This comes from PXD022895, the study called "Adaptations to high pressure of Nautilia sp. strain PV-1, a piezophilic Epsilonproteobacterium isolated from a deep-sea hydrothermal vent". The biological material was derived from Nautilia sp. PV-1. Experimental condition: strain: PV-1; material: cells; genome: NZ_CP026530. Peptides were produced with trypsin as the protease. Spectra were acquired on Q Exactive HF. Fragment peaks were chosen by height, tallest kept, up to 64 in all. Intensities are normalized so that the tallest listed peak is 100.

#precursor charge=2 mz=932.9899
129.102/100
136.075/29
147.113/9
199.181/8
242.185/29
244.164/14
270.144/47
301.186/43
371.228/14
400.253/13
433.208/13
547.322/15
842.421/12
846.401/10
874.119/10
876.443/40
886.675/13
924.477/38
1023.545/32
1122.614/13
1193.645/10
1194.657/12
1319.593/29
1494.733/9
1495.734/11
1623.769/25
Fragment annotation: y1 (147.113) | y2 (244.164) | y3 (301.186) | y4 (400.253) | y5 (547.322) | y8 (924.477) | y9 (1023.545) | y10 (1122.614) | y11 (1193.645) | y14 (1494.733) | y15 (1623.769) | y16 2+ (876.443) | b2 (242.185) | b3 (371.228) | b8 (842.421) | y1-H2O (129.102) | immonium Y (136.075) | y11 M+1 (1194.657) | y14 M+1 (1495.734)
Putative IDs:
1) IKEGDEAVVDYVFVGPK 0.99
Modifications: none; Molecular formula: C86H133N19O27; Calculated mass: 1863.9618 Da; Precursor error: +1.8 ppm; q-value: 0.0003; Source protein: DNA-directed RNA polymerase subunit alpha (rpoA, B9L6T7); Protein positions: 91-107; Neutral mass: 1863.965 Da